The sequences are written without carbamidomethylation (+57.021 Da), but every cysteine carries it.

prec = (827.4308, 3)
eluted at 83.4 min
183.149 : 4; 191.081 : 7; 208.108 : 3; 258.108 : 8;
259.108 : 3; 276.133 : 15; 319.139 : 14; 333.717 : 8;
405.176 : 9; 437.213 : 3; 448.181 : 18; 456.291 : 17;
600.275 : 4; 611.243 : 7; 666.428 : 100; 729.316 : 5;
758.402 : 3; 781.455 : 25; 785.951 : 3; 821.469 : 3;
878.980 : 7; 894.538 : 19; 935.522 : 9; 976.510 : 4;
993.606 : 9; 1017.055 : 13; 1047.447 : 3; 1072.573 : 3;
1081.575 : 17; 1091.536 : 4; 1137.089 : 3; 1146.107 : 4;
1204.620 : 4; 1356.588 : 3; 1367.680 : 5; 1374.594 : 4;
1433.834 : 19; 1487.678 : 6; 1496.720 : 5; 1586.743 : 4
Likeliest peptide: (carb)-FQEYIDAHPETIVLDPLPAIR (confidence 99%)
PTMs: carbamylation on the N-terminus | Chemical formula: C114H174N28O34 | Calculated monoisotopic mass: 2479.2747 Da | Explained intensity: 82% | Backbone bonds with an ion: 14 of 20 | Protein match: Inositol-tetrakisphosphate 1-kinase (ITPK1, Q13572) | Stretches of unproven order: P9-T11, P16-L17, P18-R21
Ions assigned: b1 191.081, int QE 258.108, b2 319.139, y6²⁺ 333.717, int IDAH 437.213, b3 448.181, y4 456.291, b4 611.243, y6 666.428, y7 781.455, y14²⁺ 785.951, y15²⁺ 821.469, y16²⁺ 878.980, y8 894.538, y17²⁺ 935.522, y9 993.606, y18²⁺ 1017.055, b8 1047.447, y19-H2O²⁺ 1072.573, y19²⁺ 1081.575, y20-NH3²⁺ 1137.089, b11-H2O 1356.588, b11 1374.594, y13 1433.834, b12 1487.678, b13 1586.743

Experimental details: Sampled organism(s): Homo sapiens. Experimental condition: strain: BT-474; material: cultured breast cancer cells; extract: full proteome, hydrophilic strong anion exchange fractionation; fraction: 22. The proteins had been digested by trypsin. Fragmentation was carried out by HCD.